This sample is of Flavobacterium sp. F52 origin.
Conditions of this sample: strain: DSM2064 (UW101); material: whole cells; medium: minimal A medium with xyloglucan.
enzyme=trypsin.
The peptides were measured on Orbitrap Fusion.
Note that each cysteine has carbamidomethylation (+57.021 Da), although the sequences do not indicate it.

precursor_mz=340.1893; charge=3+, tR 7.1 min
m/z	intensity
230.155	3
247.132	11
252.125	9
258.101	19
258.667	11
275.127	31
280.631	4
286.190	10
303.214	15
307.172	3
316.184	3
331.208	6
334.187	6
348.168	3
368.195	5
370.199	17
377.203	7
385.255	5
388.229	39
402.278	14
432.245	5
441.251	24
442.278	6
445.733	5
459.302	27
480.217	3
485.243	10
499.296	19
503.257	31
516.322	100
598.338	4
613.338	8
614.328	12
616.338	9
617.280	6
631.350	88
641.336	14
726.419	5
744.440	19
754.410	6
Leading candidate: HHLDGGVRK
Confidence in the match: 0.99
Calculated mass: 1017.5468 Da
Matched intensity: 74%
Cleavages seen: 7 of 8
Source protein: Small ribosomal subunit protein bS16 (rpsP, A0A1G5BCA0)
Stretches of unproven order: R8-K9
Labelled peaks: 230.155 y4 2+, 247.132 a2, 252.125 b4 2+, 258.667 y5 2+, 275.127 b2, 280.631 b5 2+, 286.190 y2-NH3, 303.214 y2, 307.172 y6-H2O 2+, 316.184 y6 2+, 334.187 parent-H2O 3+, 370.199 b3-H2O, 385.255 y3-NH3, 402.278 y3, 432.245 y8-H2O 2+, 441.251 y8 2+, 442.278 y4-NH3, 459.302 y4, 499.296 y5-NH3, 516.322 y5, 613.338 y6-H2O, 614.328 y6-NH3, 617.280 b6, 631.350 y6, 726.419 y7-H2O, 744.440 y7